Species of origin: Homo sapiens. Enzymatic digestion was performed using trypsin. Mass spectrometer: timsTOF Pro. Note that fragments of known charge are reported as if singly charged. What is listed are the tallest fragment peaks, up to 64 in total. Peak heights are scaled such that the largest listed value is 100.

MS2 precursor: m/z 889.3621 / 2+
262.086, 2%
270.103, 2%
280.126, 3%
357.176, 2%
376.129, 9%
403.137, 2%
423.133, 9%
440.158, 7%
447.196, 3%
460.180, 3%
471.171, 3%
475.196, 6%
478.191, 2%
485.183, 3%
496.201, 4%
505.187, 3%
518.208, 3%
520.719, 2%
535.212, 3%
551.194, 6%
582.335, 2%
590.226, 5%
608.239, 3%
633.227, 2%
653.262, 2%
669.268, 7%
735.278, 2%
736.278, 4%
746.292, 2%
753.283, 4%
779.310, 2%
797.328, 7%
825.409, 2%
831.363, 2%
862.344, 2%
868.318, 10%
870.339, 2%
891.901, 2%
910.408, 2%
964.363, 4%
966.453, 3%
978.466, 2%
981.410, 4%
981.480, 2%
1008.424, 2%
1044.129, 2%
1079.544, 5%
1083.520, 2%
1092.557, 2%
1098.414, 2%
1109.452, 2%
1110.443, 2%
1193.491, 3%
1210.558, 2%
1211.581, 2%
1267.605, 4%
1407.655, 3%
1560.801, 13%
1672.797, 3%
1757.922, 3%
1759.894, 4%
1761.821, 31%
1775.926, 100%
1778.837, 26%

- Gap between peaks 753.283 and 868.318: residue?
  Gap 115.035: aspartate (D), residue mass 115.027.

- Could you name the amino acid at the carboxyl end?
  F, phenylalanine.

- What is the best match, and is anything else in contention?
  TC[Carbamidomethyl]NVDYDIGATQC[Carbamidomethyl]NF
Probability: 0.99
Next best: -

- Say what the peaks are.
  b2 262.086; y2 280.126; internal DIGA 357.176; b3 376.129; internal QC[Carbamidomethyl]N 403.137; y3-NH3 423.133; y3 440.158; b4 475.196; y4-NH3 551.194; b5 590.226; y5 669.268; b6-H2O 735.278; b6 753.283; y7-H2O 779.310; y7 797.328; b7 868.318; y8 910.408; b8-NH3 964.363; b8 981.410; y9-NH3 1008.424; b10 1109.452; b11-NH3 1193.491

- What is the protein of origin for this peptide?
  Adipocyte enhancer-binding protein 1 (AEBP1, Q8IUX7), residues 966 to 980.

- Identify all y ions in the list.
  y2, y3, y5, y7 and y8.